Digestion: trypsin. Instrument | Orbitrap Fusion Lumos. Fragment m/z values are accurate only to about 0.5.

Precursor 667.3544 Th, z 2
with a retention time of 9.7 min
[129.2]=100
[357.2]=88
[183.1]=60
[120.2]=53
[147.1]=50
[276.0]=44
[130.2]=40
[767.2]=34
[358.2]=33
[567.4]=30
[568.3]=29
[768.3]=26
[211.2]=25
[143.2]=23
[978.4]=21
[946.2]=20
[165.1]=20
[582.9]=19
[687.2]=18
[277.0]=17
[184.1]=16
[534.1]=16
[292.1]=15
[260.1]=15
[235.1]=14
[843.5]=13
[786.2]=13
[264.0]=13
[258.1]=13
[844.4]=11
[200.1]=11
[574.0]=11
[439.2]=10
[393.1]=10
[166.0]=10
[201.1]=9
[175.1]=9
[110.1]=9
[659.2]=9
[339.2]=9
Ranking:
* KAC[Carbamidomethyl]MFEPLPIK (99%)
Modifications: carbamidomethylation on C3
Chemical formula: C61H100N14O15S2
Precursor mass error: +0.6 ppm
Bonds covered: 6 of 10
Observed mass: 1332.694 Da
Ion assignments:
imm. F 120.2
y1-H2O 129.2
y1 147.1
b2-NH3 183.1
b2 200.1
y2 260.1
y3-H2O 339.2
y3 357.2
y5 567.4
b6 767.2
y7 843.5